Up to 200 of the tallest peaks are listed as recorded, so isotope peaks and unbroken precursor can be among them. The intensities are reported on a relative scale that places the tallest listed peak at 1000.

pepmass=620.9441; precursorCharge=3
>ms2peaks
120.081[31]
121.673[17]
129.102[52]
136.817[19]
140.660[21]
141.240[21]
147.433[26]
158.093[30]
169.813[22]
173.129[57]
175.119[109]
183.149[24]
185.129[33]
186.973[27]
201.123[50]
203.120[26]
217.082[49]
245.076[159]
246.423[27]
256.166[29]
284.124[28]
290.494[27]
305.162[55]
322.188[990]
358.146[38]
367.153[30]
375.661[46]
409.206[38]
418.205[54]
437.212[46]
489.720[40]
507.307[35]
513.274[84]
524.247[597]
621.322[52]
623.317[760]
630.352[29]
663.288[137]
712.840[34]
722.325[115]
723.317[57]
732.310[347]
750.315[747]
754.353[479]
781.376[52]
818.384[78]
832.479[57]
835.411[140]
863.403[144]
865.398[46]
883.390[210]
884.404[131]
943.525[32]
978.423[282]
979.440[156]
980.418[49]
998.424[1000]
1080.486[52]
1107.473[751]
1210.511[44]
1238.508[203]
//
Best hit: NDRYNSIDEMVSDFR 0.99
PTMs: none
Neutral mass: 1859.810 Da
Residues whose order the peaks leave open: N1-N5
Fragment matches: y1 175.119, y2 322.188, y3 437.212, y4 524.247, y5 623.317, y6 754.353, y7 883.390, y8 998.424, b5 663.288, b6 750.315, b6^2+ 375.661, b7 863.403, b8 978.423, b8^2+ 489.720, b9 1107.473, b10 1238.508, y1-NH3 158.093, y2-NH3 305.162, y7-H2O 865.398, y8-H2O 980.418, b6-H2O 732.310, b6-NH3^2+ 367.153, a6 722.325, a7 835.411, a10 1210.511, int(SI-CO) 173.129, int(SI) 201.123, int(DE-CO) 217.082, int(DE) 245.076, imm. F 120.081

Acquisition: Species listed for the study: Spodoptera frugiperda and Trichoplusia ni. Conditions of this sample: strain: High Five; material: cells; extract: tryptic peptides, high pH reversed-phase prefractionated; method: MaxQuant Andromeda peak list, HCD FTMS. The proteins underwent trypsin digestion. Processing: isotope clusters collapsed and converted to charge 1; other peaks left as measured.